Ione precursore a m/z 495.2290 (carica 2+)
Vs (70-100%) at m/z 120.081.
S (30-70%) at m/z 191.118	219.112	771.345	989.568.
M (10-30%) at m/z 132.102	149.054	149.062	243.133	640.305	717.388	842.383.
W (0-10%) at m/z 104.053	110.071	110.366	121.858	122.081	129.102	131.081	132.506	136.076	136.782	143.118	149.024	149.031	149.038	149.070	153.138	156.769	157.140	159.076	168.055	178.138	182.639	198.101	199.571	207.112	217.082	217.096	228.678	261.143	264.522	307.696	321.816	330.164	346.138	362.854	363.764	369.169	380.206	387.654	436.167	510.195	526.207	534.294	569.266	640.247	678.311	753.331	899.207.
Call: FAMAGHENL, confident
Mods: none; Chemical formula: C43H64N12O13S; Calculated mass: 988.4437 Da; Mass error: -0.2 ppm; Matched intensity: 50%; Species: Homo sapiens; Order not shown by the fragments: G5-N8
Fragment ions:
- y1+, 132.102
- y5+, 569.266
- y6+, 640.305
- y7+, 771.345
- y8+, 842.383
- b2+, 219.112
- y7-H2O+, 753.331
- a2+, 191.118
- M immonium, 104.053
- H immonium, 110.071
- F immonium, 120.081

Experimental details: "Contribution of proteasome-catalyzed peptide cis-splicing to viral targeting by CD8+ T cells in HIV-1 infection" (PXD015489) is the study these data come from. The sample is from Homo sapiens. Cells lysed, HLA-I complexes immunoprecipitated with W6/32, peptides acid-eluted, RP-HPLC fractionated (odd/even pools without beta2-microglobulin), label-free LC-MS/MS on Orbitrap Fusion Lumos with de novo sequencing. Sample details: strain: CD4.221 HLA-C*03:03 transfectant; material: B cell line cells; treatment: HIV-1 NL4-3 infection; extract: HLA class I-bound peptides (W6/32 immunoprecipitation). Enzyme field: none; sample not digested. Acquisition instrument: Orbitrap Fusion Lumos.